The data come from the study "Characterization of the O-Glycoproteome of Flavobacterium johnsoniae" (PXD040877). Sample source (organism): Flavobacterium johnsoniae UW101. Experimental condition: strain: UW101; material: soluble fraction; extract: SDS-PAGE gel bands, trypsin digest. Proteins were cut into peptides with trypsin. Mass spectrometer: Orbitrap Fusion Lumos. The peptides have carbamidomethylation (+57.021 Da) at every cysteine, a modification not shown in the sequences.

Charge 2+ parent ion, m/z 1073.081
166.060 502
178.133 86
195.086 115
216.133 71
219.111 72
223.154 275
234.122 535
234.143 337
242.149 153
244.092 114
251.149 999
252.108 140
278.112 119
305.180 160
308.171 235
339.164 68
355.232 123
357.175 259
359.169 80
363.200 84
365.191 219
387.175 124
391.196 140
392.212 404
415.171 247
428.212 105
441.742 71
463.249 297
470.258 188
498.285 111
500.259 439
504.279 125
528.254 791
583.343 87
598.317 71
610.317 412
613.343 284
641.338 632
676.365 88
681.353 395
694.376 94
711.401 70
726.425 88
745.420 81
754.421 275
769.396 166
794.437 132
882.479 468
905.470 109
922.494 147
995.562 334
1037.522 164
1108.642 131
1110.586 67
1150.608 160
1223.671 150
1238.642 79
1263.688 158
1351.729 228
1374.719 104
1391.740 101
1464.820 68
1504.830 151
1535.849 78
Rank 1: IHGGYILQLLDQIAFASASK (99%)
Theoretical neutral mass: 2144.1630 Da
Matched intensity: 81%
Cleavages seen: 17 of 19
Order not fixed by the main ion series: I1-H2, S19-K20
Peaks accounted for: 195.086: int(HG), 216.133: y2-H2O, 219.111: int(AF), 223.154: a2, 234.143: y2, 242.149: int(LQ), 244.092: int(DQ), 251.149: b2, 252.108: int(HGG), 278.112: int(GGY), 305.180: y3, 308.171: b3, 355.232: int(ILQ), 357.175: int(LDQ), 365.191: b4, 391.196: int(GGYI), 392.212: y4, 415.171: int(HGGY), 428.212: int(DQIA), 463.249: y5, 470.258: int(QLLD), 500.259: a5, 528.254: b5, 610.317: y6, 613.343: a6, 641.338: b6, 676.365: b12++, 681.353: y7, 726.425: a7, 754.421: b7, 794.437: y8, 882.479: b8, 905.470: y9-NH3, 922.494: y9, 995.562: b9, 1037.522: y10, 1108.642: b10, 1150.608: y11, 1223.671: b11, 1263.688: y12, 1351.729: b12, 1374.719: y13-NH3, 1391.740: y13, 1464.820: b13, 1504.830: y14, 1535.849: b14